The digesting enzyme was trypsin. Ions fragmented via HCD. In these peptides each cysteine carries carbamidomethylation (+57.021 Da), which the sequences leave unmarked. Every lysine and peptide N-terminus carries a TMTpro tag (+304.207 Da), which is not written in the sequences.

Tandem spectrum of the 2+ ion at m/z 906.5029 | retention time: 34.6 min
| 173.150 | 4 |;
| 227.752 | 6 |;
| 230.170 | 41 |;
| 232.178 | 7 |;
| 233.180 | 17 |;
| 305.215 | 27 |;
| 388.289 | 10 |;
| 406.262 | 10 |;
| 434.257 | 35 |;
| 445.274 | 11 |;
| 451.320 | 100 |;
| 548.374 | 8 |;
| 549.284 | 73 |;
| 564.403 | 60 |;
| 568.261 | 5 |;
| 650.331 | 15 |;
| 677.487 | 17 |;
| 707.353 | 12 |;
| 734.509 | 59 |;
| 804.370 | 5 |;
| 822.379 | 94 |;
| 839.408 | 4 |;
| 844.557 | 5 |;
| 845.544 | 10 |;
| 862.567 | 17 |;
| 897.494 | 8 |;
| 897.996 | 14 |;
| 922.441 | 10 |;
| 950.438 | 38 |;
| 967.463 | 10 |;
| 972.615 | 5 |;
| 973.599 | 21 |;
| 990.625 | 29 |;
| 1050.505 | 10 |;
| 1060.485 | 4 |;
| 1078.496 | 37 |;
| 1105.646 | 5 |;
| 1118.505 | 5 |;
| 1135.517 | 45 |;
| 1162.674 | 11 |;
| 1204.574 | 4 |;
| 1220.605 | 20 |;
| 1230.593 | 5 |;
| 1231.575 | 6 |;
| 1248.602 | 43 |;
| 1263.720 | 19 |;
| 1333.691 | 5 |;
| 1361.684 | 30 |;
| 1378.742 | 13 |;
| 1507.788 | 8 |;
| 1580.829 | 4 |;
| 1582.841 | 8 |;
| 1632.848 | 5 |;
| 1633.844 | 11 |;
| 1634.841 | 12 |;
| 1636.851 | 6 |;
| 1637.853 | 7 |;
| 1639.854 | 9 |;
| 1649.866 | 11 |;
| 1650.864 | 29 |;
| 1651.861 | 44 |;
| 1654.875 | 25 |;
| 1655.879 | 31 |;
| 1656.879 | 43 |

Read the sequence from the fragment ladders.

The 2+ precursor ion, m/z 906.5029, has neutral mass 1810.991 Da.

y ions in order from the C-terminus, measured from water plus a proton (19.018):
y1 451.320: +432.302 = K(+304.21)
y2 564.403: +113.083 = L/I
y3 677.487: +113.084 = L/I
y4 734.509: +57.022 = G
y5 862.567: +128.058 = Q
y6 990.625: +128.058 = Q
y7 1105.646: +115.021 = D
y8 1162.674: +57.028 = G
y9 1263.720: +101.046 = T
y10 1378.742: +115.022 = D
The last y ion falls 433.26 short of MH+, which corresponds to E with the terminal +304.21

b fragments, read from the N-terminus, starting with one proton (1.007):
b1 434.257: +433.250 = E with the terminal +304.21
b2 549.284: +115.027 = D
b3 650.331: +101.047 = T
b4 707.353: +57.022 = G
b5 822.379: +115.026 = D
b6 950.438: +128.059 = Q
b7 1078.496: +128.058 = Q
b8 1135.517: +57.021 = G
b9 1248.602: +113.085 = L/I
b10 1361.684: +113.082 = L/I
End of the b ladder to MH+ - H2O: 432.30 = K(+304.21)

With a calculated mass of 1810.992 Da, EDTGDQQGLLK is the matched peptide. The steps do not tell L from I, so the letters chosen there are not shown by the ladders.

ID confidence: near certain, 99%
Peak identities:
| m/z | ion |
|---|---|
| 451.320 | y1 |
| 564.403 | y2 |
| 677.487 | y3 |
| 734.509 | y4 |
| 862.567 | y5 |
| 990.625 | y6 |
| 1105.646 | y7 |
| 1162.674 | y8 |
| 1263.720 | y9 |
| 1378.742 | y10 |
| 434.257 | b1 |
| 549.284 | b2 |
| 650.331 | b3 |
| 707.353 | b4 |
| 822.379 | b5 |
| 950.438 | b6 |
| 1078.496 | b7 |
| 1135.517 | b8 |
| 1248.602 | b9 |
| 1361.684 | b10 |
| 845.544 | y5-17 |
| 973.599 | y6-17 |
| 804.370 | b5-18 |
| 1060.485 | b7-18 |
| 1230.593 | b9-18 |
| 1231.575 | b9-17 |
| 406.262 | a1 |
| 922.441 | a6 |
| 1050.505 | a7 |
| 1220.605 | a9 |
| 1333.691 | a10 |
| 897.494 | p-18^2 |
| 897.996 | p-17^2 |
| 305.215 | cleaved tag |